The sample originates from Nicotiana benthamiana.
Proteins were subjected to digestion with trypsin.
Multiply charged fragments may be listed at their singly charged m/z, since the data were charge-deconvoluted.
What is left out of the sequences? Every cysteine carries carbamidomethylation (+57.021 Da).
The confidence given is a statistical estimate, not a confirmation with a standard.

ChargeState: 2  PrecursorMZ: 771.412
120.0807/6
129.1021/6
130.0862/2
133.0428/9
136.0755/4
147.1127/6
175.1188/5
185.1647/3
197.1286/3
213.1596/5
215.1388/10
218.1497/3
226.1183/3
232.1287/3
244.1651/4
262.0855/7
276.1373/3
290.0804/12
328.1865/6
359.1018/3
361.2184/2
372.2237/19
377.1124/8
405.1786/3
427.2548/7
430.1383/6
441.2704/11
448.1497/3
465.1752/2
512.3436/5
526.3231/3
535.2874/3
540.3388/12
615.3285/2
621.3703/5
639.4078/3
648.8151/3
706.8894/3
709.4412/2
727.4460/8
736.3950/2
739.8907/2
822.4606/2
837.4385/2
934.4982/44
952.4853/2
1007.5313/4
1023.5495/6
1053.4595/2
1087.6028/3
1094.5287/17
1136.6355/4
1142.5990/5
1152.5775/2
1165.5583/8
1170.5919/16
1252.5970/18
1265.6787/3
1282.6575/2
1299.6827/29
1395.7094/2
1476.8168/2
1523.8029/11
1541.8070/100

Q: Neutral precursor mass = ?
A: Result 1540.809 Da; calc: (m/z − 1.00728) × 2.

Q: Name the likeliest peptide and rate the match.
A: Q[Deamidated]IPDRPLWYPGAK, confident

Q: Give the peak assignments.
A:
precursor: 1541.8070
y11: 1299.6827
y4: 372.2237
b9: 1170.5919
a2: 215.1388
y1: 147.1127
y1-H2O: 129.1021
a9: 1142.5990
b8: 1007.5313
Imm-Y: 136.0755
y5: 535.2874
y12(2+): 706.8894
internal PGA: 226.1183
y9: 1087.6028
y2: 218.1497
b9-H2O: 1152.5775
y11-NH3: 1282.6575
b12: 1395.7094
y1-NH3: 130.0862

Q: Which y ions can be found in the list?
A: y1, y2, y4, y5, y9, y11 and y12.

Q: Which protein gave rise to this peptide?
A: Chlorophyll a-b binding protein, chloroplastic (LOC104249763, A0A1U7Z0W2, Nicotiana sylvestris), residues 44 to 56 (shared; other genes: 1).

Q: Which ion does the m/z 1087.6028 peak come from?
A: The ion y9 accounts for m/z 1087.6028: the last 9 residues (RPLWYPGAK), charge 1+.